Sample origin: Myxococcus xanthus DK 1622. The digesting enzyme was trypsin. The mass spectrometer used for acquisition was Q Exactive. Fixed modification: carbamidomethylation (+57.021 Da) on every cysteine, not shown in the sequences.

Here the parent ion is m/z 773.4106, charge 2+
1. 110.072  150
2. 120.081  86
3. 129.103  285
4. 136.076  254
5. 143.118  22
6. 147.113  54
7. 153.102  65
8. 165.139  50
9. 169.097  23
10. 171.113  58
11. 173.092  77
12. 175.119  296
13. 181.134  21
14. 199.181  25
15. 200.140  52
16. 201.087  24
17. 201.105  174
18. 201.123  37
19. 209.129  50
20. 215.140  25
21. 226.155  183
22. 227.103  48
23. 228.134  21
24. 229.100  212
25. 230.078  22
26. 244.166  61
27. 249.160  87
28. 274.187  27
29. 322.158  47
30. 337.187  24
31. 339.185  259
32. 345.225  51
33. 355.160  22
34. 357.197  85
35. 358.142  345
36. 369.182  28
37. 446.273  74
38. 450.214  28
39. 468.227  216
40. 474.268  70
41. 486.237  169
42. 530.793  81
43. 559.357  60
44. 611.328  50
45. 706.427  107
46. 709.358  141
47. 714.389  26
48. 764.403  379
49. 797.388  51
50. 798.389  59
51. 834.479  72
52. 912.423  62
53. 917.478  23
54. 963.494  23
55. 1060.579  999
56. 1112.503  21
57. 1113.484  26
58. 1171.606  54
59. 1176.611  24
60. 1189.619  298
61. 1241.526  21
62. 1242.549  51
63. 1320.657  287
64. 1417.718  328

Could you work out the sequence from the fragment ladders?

The precursor ion at m/z 773.4106 carries charge 2+, so its neutral mass is 1544.807 Da.

y-ion ladder, read starting at the C-terminus, from H2O plus a proton (19.018):
y1 175.119: +156.101 = R
y2 274.187: +99.068 = V
y3 345.225: +71.038 = A
y4 446.273: +101.048 = T
y5 559.357: +113.084 = L/I
y6 706.427: +147.070 = F
y7 834.479: +128.052 = Q
y9 1060.579: +226.100 = possibly E + P (order not shown)
y10 1189.619: +129.040 = E
y11 1320.657: +131.038 = M
y12 1417.718: +97.061 = P
Last y ion to whole peptide (MH+): 128.10 = K

We read the b series from the N-terminus, starting from a proton (1.007):
b2 226.155: +225.148 = possibly K + P (order not shown)
b3 357.197: +131.042 = M
b4 486.237: +129.040 = E

The steps fix KPME[226.100]QFLTAVR, where a mass stands for residues that they leave open. L stands for leucine or isoleucine, which have the same mass.

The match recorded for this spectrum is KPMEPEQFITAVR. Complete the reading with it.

- PE: calculated 226.095, observed 226.100
Calculated mass 1544.802 Da; observed 1544.807 Da.

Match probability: 99%
Fragment assignments:
* 175.119 = y1
* 274.187 = y2
* 345.225 = y3
* 446.273 = y4
* 559.357 = y5
* 706.427 = y6
* 834.479 = y7
* 1060.579 = y9
* 530.793 = y9^2+
* 1189.619 = y10
* 1320.657 = y11
* 1417.718 = y12
* 709.358 = y12^2+
* 226.155 = b2
* 357.197 = b3
* 486.237 = b4
* 1171.606 = y10-H2O
* 209.129 = b2-NH3
* 339.185 = b3-H2O
* 468.227 = b4-H2O
* 764.403 = prec-H2O^2+
* 143.118 = internal AV-CO
* 171.113 = internal AV
* 173.092 = internal TA
* 201.105 = internal PM-CO
* 215.140 = internal IT
* 227.103 = internal EP
* 229.100 = internal PM
* 355.160 = internal PEQ
* 358.142 = internal PME
* 120.081 = immonium F